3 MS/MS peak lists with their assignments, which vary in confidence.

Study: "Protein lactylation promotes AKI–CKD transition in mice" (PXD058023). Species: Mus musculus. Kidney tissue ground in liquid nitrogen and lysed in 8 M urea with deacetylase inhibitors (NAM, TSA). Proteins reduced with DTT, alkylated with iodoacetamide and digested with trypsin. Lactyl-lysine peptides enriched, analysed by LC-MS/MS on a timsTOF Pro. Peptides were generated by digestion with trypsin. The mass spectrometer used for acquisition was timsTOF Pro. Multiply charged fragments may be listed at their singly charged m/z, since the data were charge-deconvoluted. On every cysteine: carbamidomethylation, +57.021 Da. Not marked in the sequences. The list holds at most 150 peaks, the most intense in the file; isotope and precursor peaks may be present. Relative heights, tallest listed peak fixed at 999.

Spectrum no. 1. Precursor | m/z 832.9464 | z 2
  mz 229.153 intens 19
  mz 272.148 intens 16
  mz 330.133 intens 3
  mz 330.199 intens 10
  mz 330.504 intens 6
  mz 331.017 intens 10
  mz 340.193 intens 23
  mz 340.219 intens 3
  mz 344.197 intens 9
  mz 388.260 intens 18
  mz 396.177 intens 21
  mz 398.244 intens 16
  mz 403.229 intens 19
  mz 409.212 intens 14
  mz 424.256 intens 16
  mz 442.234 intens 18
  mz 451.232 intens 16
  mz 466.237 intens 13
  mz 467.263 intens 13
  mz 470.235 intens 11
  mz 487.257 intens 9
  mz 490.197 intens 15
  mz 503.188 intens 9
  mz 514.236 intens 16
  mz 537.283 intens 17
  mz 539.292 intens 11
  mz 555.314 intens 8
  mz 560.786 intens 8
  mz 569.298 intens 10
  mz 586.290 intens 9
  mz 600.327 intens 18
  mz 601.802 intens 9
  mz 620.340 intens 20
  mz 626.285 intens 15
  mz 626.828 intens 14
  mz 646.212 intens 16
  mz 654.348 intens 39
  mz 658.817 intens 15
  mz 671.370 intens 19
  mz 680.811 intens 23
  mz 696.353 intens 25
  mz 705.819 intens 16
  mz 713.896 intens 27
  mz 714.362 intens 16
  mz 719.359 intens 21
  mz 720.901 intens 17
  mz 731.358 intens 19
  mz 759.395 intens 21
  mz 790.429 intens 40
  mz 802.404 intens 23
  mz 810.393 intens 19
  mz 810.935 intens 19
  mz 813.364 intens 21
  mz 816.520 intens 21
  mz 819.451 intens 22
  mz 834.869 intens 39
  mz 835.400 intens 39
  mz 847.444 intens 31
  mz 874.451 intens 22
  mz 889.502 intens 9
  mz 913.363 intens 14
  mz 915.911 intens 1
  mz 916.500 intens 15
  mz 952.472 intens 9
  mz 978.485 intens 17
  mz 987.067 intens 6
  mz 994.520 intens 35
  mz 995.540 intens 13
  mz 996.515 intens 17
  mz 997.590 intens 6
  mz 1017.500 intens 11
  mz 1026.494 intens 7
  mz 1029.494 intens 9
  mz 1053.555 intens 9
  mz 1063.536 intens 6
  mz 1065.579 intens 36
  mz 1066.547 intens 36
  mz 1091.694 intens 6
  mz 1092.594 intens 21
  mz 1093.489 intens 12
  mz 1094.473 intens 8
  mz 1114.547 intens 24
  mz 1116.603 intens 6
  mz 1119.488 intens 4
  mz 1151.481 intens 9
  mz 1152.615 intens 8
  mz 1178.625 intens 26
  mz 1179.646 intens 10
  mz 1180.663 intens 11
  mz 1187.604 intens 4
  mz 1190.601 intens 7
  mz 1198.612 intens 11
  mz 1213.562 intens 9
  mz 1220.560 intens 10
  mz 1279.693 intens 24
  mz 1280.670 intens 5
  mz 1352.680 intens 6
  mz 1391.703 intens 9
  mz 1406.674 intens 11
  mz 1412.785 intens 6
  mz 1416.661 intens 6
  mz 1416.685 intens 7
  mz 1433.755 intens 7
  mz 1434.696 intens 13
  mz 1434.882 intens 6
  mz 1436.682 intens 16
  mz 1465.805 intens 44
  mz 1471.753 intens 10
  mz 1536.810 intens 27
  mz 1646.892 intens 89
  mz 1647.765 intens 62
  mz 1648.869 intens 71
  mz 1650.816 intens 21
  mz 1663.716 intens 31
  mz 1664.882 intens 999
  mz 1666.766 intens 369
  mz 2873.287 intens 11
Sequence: QGK[Lactyl]TLAFASVDLTNK
Chance of being right: 30%
Fragment annotation:
| m/z | ion |
|---|---|
| 654.35 | b6-NH3 |
| 994.52 | y9 |
| 847.44 | y8 |
| 1536.81 | y14 |
| 1178.63 | y11 |
| 1279.69 | y12 |
| 759.40 | y7-NH3 |
| 671.37 | b6 |
| 600.33 | b5 |
| 487.26 | b4 |
| 344.20 | y3-H2O |
| 1190.60 | b11 |

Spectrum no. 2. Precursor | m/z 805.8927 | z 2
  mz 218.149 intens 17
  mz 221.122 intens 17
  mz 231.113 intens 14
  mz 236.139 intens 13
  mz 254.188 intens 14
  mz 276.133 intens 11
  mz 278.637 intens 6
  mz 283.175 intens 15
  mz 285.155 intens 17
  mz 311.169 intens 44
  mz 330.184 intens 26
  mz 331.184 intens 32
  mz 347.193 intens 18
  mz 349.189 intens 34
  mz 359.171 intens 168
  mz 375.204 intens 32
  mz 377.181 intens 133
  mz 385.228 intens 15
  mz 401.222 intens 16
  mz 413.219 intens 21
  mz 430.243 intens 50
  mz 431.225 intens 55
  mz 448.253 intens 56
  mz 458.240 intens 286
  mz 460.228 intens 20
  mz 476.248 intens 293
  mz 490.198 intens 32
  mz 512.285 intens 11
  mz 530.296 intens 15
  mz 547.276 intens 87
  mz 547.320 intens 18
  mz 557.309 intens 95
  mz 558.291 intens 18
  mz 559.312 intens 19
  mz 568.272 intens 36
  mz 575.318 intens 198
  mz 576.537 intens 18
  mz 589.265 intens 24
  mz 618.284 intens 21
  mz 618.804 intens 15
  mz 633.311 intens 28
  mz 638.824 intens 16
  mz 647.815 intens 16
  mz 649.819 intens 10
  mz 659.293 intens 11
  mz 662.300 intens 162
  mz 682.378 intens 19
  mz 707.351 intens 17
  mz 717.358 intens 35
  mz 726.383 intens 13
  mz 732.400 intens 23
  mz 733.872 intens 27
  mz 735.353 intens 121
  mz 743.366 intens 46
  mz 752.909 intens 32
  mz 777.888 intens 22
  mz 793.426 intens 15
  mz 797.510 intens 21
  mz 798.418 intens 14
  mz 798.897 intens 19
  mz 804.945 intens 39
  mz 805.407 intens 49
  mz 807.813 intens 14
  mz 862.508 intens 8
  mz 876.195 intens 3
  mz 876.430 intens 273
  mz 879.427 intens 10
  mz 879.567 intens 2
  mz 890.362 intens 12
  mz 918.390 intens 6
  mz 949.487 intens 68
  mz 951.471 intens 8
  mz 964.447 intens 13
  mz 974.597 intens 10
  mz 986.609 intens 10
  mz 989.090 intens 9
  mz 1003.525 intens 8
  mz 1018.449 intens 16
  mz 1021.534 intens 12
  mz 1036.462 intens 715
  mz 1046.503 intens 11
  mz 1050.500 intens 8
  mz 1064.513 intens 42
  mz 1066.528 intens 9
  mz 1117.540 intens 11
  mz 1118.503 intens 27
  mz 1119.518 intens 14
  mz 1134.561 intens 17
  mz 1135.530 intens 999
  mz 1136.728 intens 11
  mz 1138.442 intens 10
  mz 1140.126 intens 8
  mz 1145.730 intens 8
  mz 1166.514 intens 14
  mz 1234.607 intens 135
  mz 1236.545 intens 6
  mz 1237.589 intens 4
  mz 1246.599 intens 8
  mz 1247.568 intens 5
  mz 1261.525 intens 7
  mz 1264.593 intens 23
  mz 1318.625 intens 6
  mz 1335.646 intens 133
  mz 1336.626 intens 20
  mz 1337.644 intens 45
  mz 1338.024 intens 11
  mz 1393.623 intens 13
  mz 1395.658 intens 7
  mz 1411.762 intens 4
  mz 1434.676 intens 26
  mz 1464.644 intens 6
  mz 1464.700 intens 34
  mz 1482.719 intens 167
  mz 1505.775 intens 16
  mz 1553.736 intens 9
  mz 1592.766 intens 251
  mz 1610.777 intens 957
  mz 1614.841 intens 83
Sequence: GAFTVVCK[hydroxyisobutyryl]DAEEAK
Chance of being right: 90%
Fragment annotation:
| m/z | ion |
|---|---|
| 1135.53 | b10 |
| 1610.78 | prec |
| 1036.46 | y8 |
| 476.25 | b5 |
| 458.24 | b5-H2O |
| 876.43 | y7 |
| 575.32 | b6 |
| 359.17 | b4-H2O |
| 1482.72 | y12 |
| 662.30 | y6 |
| 1234.61 | y10 |
| 1335.65 | y11 |
| 377.18 | b4 |
| 735.35 | b7 |
| 557.31 | b6-H2O |
| 547.28 | y5 |
| 949.49 | b8 |
| 448.25 | a5 |
| 1064.51 | b9 |
| 568.27 | b10++ |
| 1464.70 | y12-H2O |
| 349.19 | a4 |
| 490.20 | internal CK[hydroxyisobutyryl]D |
| 1118.50 | b10-NH3 |
| 589.27 | internal VCK[hydroxyisobutyryl]D |
| 1264.59 | b11 |
| 547.32 | a6 |
| 347.19 | y3 |
| 218.15 | y2 |
| 707.35 | a7 |
| 1018.45 | y8-H2O |
| 1393.62 | b12 |
| 1046.50 | b9-H2O |
| 1117.54 | b10-H2O |
| 276.13 | b3 |
| 1553.74 | y13 |
| 1246.60 | b11-H2O |
| 1318.63 | y11-NH3 |
| 1464.64 | b13 |
| 1247.57 | b11-NH3 |

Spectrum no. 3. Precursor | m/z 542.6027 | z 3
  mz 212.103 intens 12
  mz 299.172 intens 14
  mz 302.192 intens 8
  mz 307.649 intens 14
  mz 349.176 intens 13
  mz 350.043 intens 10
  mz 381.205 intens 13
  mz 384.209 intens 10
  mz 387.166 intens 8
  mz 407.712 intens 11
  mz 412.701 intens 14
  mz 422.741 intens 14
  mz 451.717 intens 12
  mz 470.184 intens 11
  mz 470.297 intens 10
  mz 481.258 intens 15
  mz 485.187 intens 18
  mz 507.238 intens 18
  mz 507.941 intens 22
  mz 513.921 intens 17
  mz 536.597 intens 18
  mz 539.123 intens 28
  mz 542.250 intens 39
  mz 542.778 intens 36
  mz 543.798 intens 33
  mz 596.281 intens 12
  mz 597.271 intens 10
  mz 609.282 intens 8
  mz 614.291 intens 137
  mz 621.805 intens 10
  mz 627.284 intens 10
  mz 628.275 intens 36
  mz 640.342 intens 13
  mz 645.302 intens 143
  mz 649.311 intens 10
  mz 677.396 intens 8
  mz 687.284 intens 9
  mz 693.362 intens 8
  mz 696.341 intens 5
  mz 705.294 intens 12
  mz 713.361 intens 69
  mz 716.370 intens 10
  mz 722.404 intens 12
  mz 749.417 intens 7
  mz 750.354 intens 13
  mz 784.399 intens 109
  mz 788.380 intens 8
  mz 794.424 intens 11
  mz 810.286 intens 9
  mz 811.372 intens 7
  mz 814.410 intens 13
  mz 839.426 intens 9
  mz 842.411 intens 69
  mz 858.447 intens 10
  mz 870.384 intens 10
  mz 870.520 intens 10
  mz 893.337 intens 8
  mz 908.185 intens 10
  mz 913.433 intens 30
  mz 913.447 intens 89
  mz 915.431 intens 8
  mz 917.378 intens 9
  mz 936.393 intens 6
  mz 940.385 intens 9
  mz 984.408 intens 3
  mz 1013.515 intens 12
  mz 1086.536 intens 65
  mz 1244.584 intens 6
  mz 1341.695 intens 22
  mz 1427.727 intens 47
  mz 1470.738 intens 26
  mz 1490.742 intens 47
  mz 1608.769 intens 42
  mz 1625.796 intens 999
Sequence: HFVDEK[hydroxyisobutyryl]AVSENHK
Chance of being right: 40%
Fragment annotation:
| m/z | ion |
|---|---|
| 1625.80 | prec |
| 614.29 | y5 |
| 784.40 | y7 |
| 913.45 | b7 |
| 842.41 | b6 |
| 713.36 | y6 |
| 628.28 | b5 |
| 1470.74 | y12-H2O |
| 536.60 | prec-H2O+++ |
| 307.65 | y5++ |
| 412.70 | b6-H2O++ |
| 814.41 | a6 |
| 596.28 | y5-H2O |
| 621.81 | y10++ |
| 597.27 | y5-NH3 |